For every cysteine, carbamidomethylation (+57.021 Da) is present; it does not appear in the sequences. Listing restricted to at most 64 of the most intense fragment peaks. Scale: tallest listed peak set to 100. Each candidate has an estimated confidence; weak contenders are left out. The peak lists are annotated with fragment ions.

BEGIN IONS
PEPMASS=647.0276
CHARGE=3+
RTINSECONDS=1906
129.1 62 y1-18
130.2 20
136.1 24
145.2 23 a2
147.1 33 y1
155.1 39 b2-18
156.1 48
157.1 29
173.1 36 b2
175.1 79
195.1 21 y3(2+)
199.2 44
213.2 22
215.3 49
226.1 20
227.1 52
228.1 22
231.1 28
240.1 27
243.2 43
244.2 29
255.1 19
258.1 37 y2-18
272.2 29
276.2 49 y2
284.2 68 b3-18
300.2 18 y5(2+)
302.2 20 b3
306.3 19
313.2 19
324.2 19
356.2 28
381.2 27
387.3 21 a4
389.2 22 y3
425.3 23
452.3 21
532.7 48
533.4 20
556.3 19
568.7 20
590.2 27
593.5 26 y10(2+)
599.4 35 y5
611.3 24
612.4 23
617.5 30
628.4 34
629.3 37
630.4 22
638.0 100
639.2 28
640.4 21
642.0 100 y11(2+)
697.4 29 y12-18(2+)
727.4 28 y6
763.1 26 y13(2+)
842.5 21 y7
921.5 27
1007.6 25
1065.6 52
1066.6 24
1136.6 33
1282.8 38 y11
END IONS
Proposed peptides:
#1 ATEIIEPSKQDKPLIEK (prob. 0.99)
Modifications: none
Error: -3.3 ppm
Explained intensity: 36%
Bond coverage: 11 of 16
Species: Homo sapiens
Neutral mass: 1938.061 Da

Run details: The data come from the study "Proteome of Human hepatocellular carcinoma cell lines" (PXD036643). The biological source of the sample is Homo sapiens. Sample conditions: run type: fraction series; strain: HCCLM3; material: cultured cells; health: hepatocellular carcinoma; medium: DMEM with 10% fetal bovine serum; extract: whole-cell lysate tryptic peptides, high-pH reversed-phase fractionated; fraction: 3. Proteolysis: trypsin. Spectra were acquired by HCD fragmentation; the instrument was Q Exactive HF. Fragment m/z values are accurate only to about 0.5.